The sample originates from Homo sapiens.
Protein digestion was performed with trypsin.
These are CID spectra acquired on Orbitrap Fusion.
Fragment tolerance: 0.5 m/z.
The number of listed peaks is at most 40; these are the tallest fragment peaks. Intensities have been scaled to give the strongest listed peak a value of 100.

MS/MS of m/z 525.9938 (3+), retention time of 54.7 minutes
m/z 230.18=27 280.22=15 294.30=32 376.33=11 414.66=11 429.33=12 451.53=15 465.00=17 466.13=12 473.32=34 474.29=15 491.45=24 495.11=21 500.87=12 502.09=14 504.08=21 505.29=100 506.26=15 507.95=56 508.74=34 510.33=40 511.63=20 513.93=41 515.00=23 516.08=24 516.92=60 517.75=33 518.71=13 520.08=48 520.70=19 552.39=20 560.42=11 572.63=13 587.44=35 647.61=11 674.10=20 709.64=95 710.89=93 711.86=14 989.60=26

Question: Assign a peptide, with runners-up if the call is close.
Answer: [TMT6plex]-K[TMT6plex]PGSTSSPK[TMT6plex]
Conf.: 99%

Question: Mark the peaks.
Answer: b(1)^2+ at 294.30 | y(1) at 376.33 | b(4)^2+ at 414.66 | y(2) at 473.32 | y(2) iso1 at 474.29 | y(8)^2+ at 495.11 | p-H2O^3+ at 520.08 | b(7)^2+ at 552.39 | y(3) at 560.42 | b(1) at 587.44 | y(8) at 989.60